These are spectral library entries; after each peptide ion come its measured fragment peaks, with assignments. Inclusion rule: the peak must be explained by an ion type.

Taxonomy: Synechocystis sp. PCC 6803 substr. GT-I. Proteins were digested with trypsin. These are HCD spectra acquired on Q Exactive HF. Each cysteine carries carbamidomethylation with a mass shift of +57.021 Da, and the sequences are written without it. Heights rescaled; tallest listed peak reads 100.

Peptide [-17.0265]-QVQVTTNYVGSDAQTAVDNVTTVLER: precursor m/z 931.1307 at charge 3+
<peaks>
m/z 201.1237 (I=6) [int. VT]
m/z 211.1077 (I=10) [b2+]
m/z 230.1138 (I=11) [int. QT]
m/z 304.1609 (I=13) [y2+]
m/z 311.1709 (I=7) [a3+]
m/z 339.1662 (I=100) [b3+]
m/z 379.1607 (I=4) [int. TNY]
m/z 410.2398 (I=16) [a4+]
m/z 417.2448 (I=22) [y3+]
m/z 438.2342 (I=30) [b4+]
m/z 480.2097 (I=4) [int. TTNY]
m/z 516.3137 (I=9) [y4+]
m/z 521.2722 (I=14) [b5-H2O+]
m/z 539.2829 (I=26) [b5+]
m/z 617.3604 (I=11) [y5+]
m/z 622.3206 (I=18) [b6-H2O+]
m/z 718.4091 (I=44) [y6+]
m/z 817.4783 (I=11) [y7+]
m/z 917.4388 (I=33) [b8+]
m/z 928.9752 (I=11) [y18-H2O++]
m/z 1046.5468 (I=58) [y9+]
m/z 1145.6172 (I=49) [y10+]
m/z 1216.6578 (I=29) [y11+]
m/z 1317.7000 (I=32) [y12+]
m/z 1445.7474 (I=3) [y13+]
m/z 1775.8755 (I=16) [y17+]
</peaks>
Reliability: 99%

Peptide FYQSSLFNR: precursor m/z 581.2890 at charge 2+
<peaks>
m/z 84.0451 (I=17) [Imm-Q-NH3]
m/z 86.0970 (I=80) [Imm-L/I]
m/z 101.0714 (I=25) [Imm-Q]
m/z 120.0811 (I=62) [Imm-F]
m/z 136.0758 (I=100) [Imm-Y]
m/z 175.1192 (I=32) [y1+]
m/z 283.1436 (I=58) [a2+]
m/z 417.2174 (I=13) [y7-H2O++]
m/z 436.2315 (I=12) [y3+]
m/z 572.2841 (I=18) [prec-H2O++]
m/z 636.3456 (I=16) [y5+]
m/z 723.3781 (I=51) [y6+]
m/z 834.4157 (I=12) [y7-NH3+]
m/z 851.4375 (I=47) [y7+]
</peaks>
Reliability: 99%

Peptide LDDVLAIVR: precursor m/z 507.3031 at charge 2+
<peaks>
m/z 72.0815 (I=8) [Imm-V]
m/z 86.0970 (I=100) [Imm-L/I]
m/z 157.1336 (I=5) [int. LA-CO]
m/z 158.0924 (I=1) [y1-NH3+]
m/z 175.1191 (I=12) [y1+]
m/z 185.1285 (I=3) [int. LA]
m/z 185.1649 (I=4) [int. VL-CO]
m/z 187.1077 (I=10) [int. DV-CO]
m/z 201.1236 (I=24) [a2+]
m/z 213.1599 (I=2) [int. VL]
m/z 215.1030 (I=3) [int. DV]
m/z 229.1184 (I=26) [b2+]
m/z 231.0616 (I=2) [int. DD]
m/z 257.1608 (I=4) [y2-NH3+]
m/z 274.1874 (I=6) [y2+]
m/z 284.1967 (I=1) [int. VLA]
m/z 298.2124 (I=1) [int. LAI]
m/z 326.1346 (I=2) [b3-H2O+]
m/z 328.1865 (I=2) [int. DVL]
m/z 330.1295 (I=7) [int. DDV]
m/z 344.1452 (I=50) [b3+]
m/z 370.2451 (I=1) [y3-NH3+]
m/z 387.2713 (I=11) [y3+]
m/z 399.2234 (I=2) [int. DVLA]
m/z 415.2186 (I=12) [a4+]
m/z 425.2038 (I=1) [b4-H2O+]
m/z 441.2809 (I=1) [y4-NH3+]
m/z 443.2136 (I=7) [b4+]
m/z 458.3085 (I=44) [y4+]
m/z 554.3646 (I=1) [y5-NH3+]
m/z 571.3927 (I=67) [y5+]
m/z 627.3354 (I=1) [b6+]
m/z 670.4614 (I=17) [y6+]
m/z 785.4882 (I=39) [y7+]
m/z 900.5151 (I=20) [y8+]
</peaks>
Reliability: 99%